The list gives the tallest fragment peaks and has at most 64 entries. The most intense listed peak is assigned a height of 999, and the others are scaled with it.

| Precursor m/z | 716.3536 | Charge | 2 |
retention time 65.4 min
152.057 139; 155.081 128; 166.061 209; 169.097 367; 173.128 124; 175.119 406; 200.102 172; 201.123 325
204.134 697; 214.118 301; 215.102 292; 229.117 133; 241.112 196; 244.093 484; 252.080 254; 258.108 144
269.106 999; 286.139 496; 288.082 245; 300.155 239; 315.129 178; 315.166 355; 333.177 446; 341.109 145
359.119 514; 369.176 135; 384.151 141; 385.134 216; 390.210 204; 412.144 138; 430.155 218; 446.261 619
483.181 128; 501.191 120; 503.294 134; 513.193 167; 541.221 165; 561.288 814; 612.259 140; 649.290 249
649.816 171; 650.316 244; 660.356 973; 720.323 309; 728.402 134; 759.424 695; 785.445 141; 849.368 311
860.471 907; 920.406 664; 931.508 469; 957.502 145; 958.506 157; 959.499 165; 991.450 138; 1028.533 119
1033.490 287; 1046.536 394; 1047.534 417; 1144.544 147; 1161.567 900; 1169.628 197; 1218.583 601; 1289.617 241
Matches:
1. AAAGDDATVVDLEGK	secure, 99%
PTMs: none; Formula: C59H98N16O25; Monoisotopic mass: 1430.6889 Da; Precursor mass error: +2.6 ppm; Matched intensity: 57%; Bond coverage: 12 of 14; Observed mass: 1430.693 Da
Identified fragments:
152.057 139 [?]; 155.081 128 [?]; 166.061 209 [?]; 169.097 367 [?]; 173.128 124 [int. TV-28]; 175.119 406 [?]; 200.102 172 [int. AAG]; 201.123 325 [int. TV]
204.134 697 [y2]; 214.118 301 [b3]; 215.102 292 [?]; 229.117 133 [int. DL]; 241.112 196 [?]; 244.093 484 [int. AGD]; 252.080 254 [?]; 258.108 144 [?]
269.106 999 [?]; 286.139 496 [?]; 288.082 245 [int. GDD]; 300.155 239 [int. LEG]; 315.129 178 [int. AAGD]; 315.166 355 [y3-18]; 333.177 446 [y3]; 341.109 145 [?]
359.119 514 [int. AGDD]; 369.176 135 [?]; 384.151 141 [?]; 385.134 216 [?]; 390.210 204 [?]; 412.144 138 [?]; 430.155 218 [?]; 446.261 619 [y4]
483.181 128 [b6-18]; 501.191 120 [b6]; 503.294 134 [?]; 513.193 167 [?]; 541.221 165 [?]; 561.288 814 [y5]; 612.259 140 [?]; 649.290 249 [?]
649.816 171 [?]; 650.316 244 [?]; 660.356 973 [y6]; 720.323 309 [?]; 728.402 134 [?]; 759.424 695 [y7]; 785.445 141 [?]; 849.368 311 [?]
860.471 907 [y8]; 920.406 664 [?]; 931.508 469 [y9]; 957.502 145 [?]; 958.506 157 [?]; 959.499 165 [?]; 991.450 138 [?]; 1028.533 119 [y10-18]
1033.490 287 [?]; 1046.536 394 [y10]; 1047.534 417 [y10 13C]; 1144.544 147 [y11-17]; 1161.567 900 [y11]; 1169.628 197 [?]; 1218.583 601 [y12]; 1289.617 241 [y13]
Likely co-fragmented peptide: VDALLAEAGSDNTR (2+, m/z 716.36): 175.12 y1, 215.10 b2, 286.14 b3, 390.21 y3, 649.29 y6, 720.32 y7, 849.37 y8, 920.41 y9, 1033.49 y10

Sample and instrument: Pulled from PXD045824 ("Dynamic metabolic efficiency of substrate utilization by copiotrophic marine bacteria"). The study covers Alteromonas macleodii and Ruegeria pomeroyi DSS-3. Conditions of this sample: strain: DSS-3; material: cells; medium: glucose + acetate. Proteins were digested with trypsin. Instrument | Orbitrap Fusion.